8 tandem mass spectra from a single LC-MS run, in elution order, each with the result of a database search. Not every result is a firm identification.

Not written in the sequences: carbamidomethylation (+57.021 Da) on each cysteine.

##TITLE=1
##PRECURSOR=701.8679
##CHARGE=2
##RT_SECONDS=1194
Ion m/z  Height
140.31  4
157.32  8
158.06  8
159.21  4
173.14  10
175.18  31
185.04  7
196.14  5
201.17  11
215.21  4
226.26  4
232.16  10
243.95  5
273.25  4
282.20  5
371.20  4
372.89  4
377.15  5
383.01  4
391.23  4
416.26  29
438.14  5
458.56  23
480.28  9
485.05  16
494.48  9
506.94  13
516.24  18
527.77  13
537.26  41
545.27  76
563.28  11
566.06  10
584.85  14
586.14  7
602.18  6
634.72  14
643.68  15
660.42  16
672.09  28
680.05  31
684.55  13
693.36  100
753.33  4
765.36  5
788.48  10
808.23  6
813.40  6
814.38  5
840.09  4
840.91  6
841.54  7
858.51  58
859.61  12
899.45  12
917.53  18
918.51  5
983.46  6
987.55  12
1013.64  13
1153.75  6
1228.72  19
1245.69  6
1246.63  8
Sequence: VTEREKDEALGR, 0.99
Calculated monoisotopic mass: 1401.7212 Da | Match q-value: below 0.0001 | From protein: 3-hydroxybutyryl-CoA dehydrogenase FadB2 (fadB2, I7F734) | Location: 61-72 | Residues the ladder does not order: V1-T2, A9-L10
Peak assignments: 175.18 (y(1)), 232.16 (y(2)), 416.26 (y(4)), 545.27 (y(5)), 660.42 (y(6)), 788.48 (y(7)), 917.53 (y(8)), 537.26 (y(9)++), 201.17 (b(2)), 858.51 (b(7)), 987.55 (b(8)), 494.48 (b(8)++), 1228.72 (b(11)), 158.06 (y(1)-NH3), 215.21 (y(2)-NH3), 899.45 (y(8)-H2O), 841.54 (b(7)-NH3), 1153.75 (b(10)-H2O), 173.14 (a(2)), 693.36 (p-H2O++), 859.61 (b(7) iso1), 918.51 (y(8) iso1)

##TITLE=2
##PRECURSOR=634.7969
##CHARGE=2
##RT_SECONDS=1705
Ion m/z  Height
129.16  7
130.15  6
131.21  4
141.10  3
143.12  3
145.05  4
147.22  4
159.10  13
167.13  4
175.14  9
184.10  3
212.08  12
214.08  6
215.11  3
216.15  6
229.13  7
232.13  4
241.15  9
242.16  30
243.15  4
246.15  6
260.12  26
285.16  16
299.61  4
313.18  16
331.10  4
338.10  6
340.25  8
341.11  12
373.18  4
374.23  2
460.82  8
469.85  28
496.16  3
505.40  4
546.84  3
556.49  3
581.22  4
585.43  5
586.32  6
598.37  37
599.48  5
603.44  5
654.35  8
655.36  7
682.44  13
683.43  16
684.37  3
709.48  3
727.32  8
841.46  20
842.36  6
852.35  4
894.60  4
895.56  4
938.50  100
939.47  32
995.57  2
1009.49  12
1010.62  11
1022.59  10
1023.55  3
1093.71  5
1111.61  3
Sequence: SAATRDEYAER, 0.80; else SAATRDEYEAR, 0.05; else something else, 0.15
Peak assignments, taking the likeliest candidate: 175.14 (y(1)), 938.50 (y(7)), 469.85 (y(7)++), 159.10 (b(2)), 331.10 (b(4)), 894.60 (b(8)), 460.82 (y(7)-H2O++), 1022.59 (y(8)-NH3), 141.10 (b(2)-H2O), 212.08 (b(3)-H2O), 313.18 (b(4)-H2O), 585.43 (b(6)-NH3), 939.47 (y(7) iso1), 1023.55 (y(8)-NH3 iso1)

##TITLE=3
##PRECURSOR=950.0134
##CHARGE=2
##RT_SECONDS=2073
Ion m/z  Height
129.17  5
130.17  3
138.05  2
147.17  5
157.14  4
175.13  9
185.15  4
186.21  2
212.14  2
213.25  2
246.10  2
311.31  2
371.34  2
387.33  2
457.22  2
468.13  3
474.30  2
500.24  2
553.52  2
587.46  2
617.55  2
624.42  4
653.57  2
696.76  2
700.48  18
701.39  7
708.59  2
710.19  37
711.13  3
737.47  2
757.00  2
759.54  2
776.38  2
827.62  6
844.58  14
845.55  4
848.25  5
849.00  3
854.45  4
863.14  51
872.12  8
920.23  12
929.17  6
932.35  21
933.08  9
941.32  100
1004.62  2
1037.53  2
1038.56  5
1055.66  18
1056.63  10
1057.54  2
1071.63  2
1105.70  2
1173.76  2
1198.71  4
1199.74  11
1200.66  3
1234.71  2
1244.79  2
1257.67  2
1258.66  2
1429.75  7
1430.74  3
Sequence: RVGGATYQVPVEVRPDR, 0.90
Calculated monoisotopic mass: 1898.0122 Da | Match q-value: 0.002 | From protein: Small ribosomal subunit protein uS7 (rpsG, A0QS97) | Location: 79-95 | Residues the ladder does not order: V2-V9, P10-E12, V13-D16
Peak assignments: 175.13 (y(1)), 872.12 (y(16)++), 932.35 (b(9)), 1257.67 (b(12)), 157.14 (y(1)-H2O), 624.42 (y(5)-H2O), 129.17 (a(1)), 863.14 (b(16)++ or y(16)-H2O++), 941.32 (p-H2O++), 1258.66 (b(12) iso1)

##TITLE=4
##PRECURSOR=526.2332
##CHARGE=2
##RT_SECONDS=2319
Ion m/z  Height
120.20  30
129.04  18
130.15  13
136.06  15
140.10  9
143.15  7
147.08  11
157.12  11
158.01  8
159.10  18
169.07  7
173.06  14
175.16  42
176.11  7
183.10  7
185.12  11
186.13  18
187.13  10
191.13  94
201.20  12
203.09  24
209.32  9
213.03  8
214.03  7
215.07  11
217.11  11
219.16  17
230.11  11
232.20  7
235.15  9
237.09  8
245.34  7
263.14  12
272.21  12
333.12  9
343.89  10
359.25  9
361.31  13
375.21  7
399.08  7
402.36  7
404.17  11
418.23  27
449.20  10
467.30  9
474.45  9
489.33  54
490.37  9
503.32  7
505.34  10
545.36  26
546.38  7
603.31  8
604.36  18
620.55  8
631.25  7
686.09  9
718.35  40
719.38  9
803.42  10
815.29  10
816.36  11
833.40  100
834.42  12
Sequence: AFDNDAGWR, 0.99
Calculated monoisotopic mass: 1050.4519 Da | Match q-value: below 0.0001 | From protein: Exodeoxyribonuclease III Xth (MSMEI_1617, I7G647) | Location: 224-232 | Residues the ladder does not order: A1-F2
Peak assignments: 175.16 (y(1)), 361.31 (y(2)), 418.23 (y(3)), 489.33 (y(4)), 245.34 (y(4)++), 604.36 (y(5)), 718.35 (y(6)), 833.40 (y(7)), 219.16 (b(2)), 157.12 (y(1)-H2O), 816.36 (y(7)-NH3), 201.20 (b(2)-H2O), 191.13 (a(2)), 120.20 (F immonium), 159.10 (W immonium), 490.37 (y(4) iso1), 719.38 (y(6) iso1), 834.42 (y(7) iso1)

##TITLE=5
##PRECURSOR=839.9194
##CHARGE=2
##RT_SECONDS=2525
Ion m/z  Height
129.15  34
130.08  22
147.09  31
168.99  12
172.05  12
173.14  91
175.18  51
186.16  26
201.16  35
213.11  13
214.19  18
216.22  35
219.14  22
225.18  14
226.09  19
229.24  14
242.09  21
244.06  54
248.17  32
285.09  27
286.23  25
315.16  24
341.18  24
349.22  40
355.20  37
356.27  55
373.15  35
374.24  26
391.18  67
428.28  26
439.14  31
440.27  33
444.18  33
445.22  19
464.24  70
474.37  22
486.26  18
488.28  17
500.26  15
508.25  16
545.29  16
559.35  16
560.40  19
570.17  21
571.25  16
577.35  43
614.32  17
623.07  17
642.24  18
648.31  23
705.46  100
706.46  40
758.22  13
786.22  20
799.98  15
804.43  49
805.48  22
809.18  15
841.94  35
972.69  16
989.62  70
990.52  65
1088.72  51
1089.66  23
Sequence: TVNEM[+15.9949]VGQVGALDTTK, 0.99
Calculated monoisotopic mass: 1677.8244 Da | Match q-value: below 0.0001 | Residues the ladder does not order: T1-V2, G7-Q8
Peak assignments: 147.09 (y(1)), 248.17 (y(2)), 349.22 (y(3)), 464.24 (y(4)), 577.35 (y(5)), 648.31 (y(6)), 705.46 (y(7)), 804.43 (y(8)), 989.62 (y(10)), 1088.72 (y(11)), 201.16 (b(2)), 315.16 (b(3)), 444.18 (b(4)), 129.15 (y(1)-H2O), 559.35 (y(5)-H2O), 173.14 (a(2)), 706.46 (y(7) iso1), 805.48 (y(8) iso1), 1089.66 (y(11) iso1)

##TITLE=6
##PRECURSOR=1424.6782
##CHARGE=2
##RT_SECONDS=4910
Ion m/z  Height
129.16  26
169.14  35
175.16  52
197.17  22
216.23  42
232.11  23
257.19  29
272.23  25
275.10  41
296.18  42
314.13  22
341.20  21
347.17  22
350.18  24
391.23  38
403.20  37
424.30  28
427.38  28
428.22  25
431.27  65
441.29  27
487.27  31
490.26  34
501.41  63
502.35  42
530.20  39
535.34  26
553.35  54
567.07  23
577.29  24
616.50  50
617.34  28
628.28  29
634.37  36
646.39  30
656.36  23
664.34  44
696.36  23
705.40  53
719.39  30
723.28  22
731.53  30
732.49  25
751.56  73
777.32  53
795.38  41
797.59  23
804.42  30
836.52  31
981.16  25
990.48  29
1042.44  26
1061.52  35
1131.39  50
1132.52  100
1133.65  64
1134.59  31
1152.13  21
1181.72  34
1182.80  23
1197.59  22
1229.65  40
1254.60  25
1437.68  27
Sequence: EYGVSQMPVVGAEPPVM[+15.9949]AGEVAGSVSER, 0.90
Calculated monoisotopic mass: 2847.3419 Da | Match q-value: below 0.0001 | From protein: Cystathionine beta-synthase (MSMEG_5270, A0R2X8) | Location: 361-388 | Residues the ladder does not order: E1-G3, V4-Q6, P8-E13, P14-M17, G19-E20, S26-E27
Peak assignments: 175.16 (y(1)), 391.23 (y(3)), 490.26 (y(4)), 577.29 (y(5)), 634.37 (y(6)), 705.40 (y(7)), 804.42 (y(8)), 990.48 (y(10)), 1061.52 (y(11)), 751.56 (y(15)++), 350.18 (b(3)), 664.34 (b(6)), 795.38 (b(7)), 275.10 (b(2)-H2O), 431.27 (b(4)-H2O), 646.39 (b(6)-H2O), 777.32 (b(7)-H2O)

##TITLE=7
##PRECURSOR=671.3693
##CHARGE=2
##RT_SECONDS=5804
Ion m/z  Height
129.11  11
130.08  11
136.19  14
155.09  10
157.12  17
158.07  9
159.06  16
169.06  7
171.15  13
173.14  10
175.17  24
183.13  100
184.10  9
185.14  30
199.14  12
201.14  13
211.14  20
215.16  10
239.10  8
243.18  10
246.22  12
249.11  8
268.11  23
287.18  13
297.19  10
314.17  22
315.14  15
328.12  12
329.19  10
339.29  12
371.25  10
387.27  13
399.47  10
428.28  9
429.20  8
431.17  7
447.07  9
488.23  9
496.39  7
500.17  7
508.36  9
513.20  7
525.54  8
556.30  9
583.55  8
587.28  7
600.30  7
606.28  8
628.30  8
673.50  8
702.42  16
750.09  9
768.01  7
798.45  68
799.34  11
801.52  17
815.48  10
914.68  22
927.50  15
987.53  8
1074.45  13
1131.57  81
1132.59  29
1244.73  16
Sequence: PIGFEPLQWVR, 0.90
Calculated monoisotopic mass: 1340.7241 Da | Residues the ladder does not order: P6-V10
Peak assignments: 175.17 (y(1)), 798.45 (y(6)), 927.50 (y(7)), 1074.45 (y(8)), 1131.57 (y(9)), 1244.73 (y(10)), 211.14 (b(2)), 268.11 (b(3)), 157.12 (y(1)-H2O), 183.13 (a(2)), 387.27 (a(4)), 159.06 (W immonium), 799.34 (y(6) iso1), 1132.59 (y(9) iso1)

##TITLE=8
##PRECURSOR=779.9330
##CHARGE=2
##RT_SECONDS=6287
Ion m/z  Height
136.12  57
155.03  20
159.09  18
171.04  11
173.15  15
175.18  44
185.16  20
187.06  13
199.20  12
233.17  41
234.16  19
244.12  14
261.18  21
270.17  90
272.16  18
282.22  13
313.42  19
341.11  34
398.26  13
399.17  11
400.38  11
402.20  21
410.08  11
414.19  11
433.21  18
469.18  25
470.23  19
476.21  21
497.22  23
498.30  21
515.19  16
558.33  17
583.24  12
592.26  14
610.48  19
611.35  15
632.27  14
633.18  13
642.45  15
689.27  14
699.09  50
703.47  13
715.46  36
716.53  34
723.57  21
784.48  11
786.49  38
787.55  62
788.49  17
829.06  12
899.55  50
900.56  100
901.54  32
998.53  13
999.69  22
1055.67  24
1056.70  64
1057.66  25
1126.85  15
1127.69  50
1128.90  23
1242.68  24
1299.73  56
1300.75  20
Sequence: YPGDAGVLASLLLNR, 0.99
Calculated monoisotopic mass: 1557.8515 Da | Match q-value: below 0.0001 | From protein: mannose-6-phosphate isomerase (manA, I7G517) | Location: 233-247 | Residues the ladder does not order: Y1-P2, G3-D4, S10-L11, L13-N14
Peak assignments: 175.18 (y(1)), 402.20 (y(3)), 515.19 (y(4)), 715.46 (y(6)), 786.49 (y(7)), 899.55 (y(8)), 998.53 (y(9)), 1055.67 (y(10)), 1126.85 (y(11)), 261.18 (b(2)), 433.21 (b(4)), 272.16 (y(2)-NH3), 610.48 (y(5)-H2O), 233.17 (a(2)), 476.21 (a(5)), 632.27 (a(7)), 1242.68 (a(13))

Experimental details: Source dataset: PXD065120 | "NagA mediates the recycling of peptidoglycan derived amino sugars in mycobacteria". The sample was sourced from Mycolicibacterium smegmatis. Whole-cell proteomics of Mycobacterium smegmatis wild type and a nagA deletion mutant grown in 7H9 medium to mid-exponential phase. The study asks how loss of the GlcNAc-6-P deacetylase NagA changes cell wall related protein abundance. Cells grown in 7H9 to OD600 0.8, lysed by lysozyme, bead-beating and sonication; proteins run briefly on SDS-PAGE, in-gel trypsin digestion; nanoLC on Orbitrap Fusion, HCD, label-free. Conditions of this sample: material: whole cells; medium: Middlebrook 7H9; time: mid-exponential phase (OD600 0.8); genotype: wild type. Protease for the digest: trypsin. Data were collected on Orbitrap Fusion. MS2 resolution: low (0.5 m/z tolerance).